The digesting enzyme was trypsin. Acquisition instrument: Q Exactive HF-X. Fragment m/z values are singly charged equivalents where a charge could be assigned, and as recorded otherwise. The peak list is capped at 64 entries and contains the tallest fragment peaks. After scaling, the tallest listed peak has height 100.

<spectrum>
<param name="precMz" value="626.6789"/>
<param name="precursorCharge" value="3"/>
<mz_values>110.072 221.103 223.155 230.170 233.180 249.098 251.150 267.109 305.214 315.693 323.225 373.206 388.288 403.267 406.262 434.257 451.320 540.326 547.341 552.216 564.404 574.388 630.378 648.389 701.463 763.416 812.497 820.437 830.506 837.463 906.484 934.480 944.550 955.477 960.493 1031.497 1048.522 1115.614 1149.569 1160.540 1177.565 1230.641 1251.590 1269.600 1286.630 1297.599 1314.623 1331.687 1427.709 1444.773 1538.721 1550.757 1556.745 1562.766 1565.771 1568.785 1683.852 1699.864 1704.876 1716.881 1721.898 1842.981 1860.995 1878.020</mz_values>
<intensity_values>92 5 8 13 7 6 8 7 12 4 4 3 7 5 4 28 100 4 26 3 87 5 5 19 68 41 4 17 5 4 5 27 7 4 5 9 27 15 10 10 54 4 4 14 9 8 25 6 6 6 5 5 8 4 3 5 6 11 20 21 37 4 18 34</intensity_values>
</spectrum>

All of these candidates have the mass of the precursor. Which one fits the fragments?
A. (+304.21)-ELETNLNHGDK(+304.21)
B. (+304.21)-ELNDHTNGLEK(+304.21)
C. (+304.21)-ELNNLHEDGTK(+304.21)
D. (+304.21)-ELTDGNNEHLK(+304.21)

(+304.21)-ELTDGNNEHLK(+304.21) (D).

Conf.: 99%
Fragment ions: imm. H = 110.072 | int(HL-CO) = 223.155 | int(EH-H2O) = 249.098 | int(HL) = 251.150 | int(EH) = 267.109 | whole tag = 305.214 | a1+ = 406.262 | b1+ = 434.257 | y1+ = 451.320 | b2+ = 547.341 | y2+ = 564.404 | b3-H2O+ = 630.378 | b3+ = 648.389 | y3+ = 701.463 | b4+ = 763.416 | y4-H2O+ = 812.497 | b5+ = 820.437 | y4+ = 830.506 | a6+ = 906.484 | b6+ = 934.480 | y5+ = 944.550 | b7-NH3+ = 1031.497 | b7+ = 1048.522 | y7+ = 1115.614 | a8+ = 1149.569 | b8-NH3+ = 1160.540 | b8+ = 1177.565 | y8+ = 1230.641 | a9+ = 1286.630 | b9-NH3+ = 1297.599 | b9+ = 1314.623 | y9+ = 1331.687 | b10+ = 1427.709 | y10+ = 1444.773 | p+ = 1878.020